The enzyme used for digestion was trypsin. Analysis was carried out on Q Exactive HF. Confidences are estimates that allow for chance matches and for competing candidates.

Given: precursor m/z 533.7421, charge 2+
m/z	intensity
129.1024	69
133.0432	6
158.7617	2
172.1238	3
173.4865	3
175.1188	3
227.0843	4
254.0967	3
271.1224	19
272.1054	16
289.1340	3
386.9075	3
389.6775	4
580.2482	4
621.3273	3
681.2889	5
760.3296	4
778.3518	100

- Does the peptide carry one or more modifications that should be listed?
  Yes, it is modified: carbamidomethylation on C1 and carbamidomethylation on C5.

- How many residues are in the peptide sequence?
  It contains 9 residues.

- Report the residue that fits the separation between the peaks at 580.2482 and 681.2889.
  Spacing 101.0407 -> threonine (T), residue mass 101.0477.

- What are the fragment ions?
  175.12 [y1+ +R]; 580.25 [y5+]; 681.29 [y6+ +T]; 778.35 [y7+ +P]; 389.68 [y7++]; 289.13 [b2+ +C[+57.0215]K]; 760.33 [y7-H2O+]; 271.12 [b2-H2O+]; 272.11 [b2-NH3+]; 133.04 [a1+]

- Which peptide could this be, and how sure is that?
  C[+57.0215]KPTC[+57.0215]SGTR [98%]

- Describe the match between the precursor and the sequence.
  The calculated m/z is 533.7421, so the error is +0.1 ppm.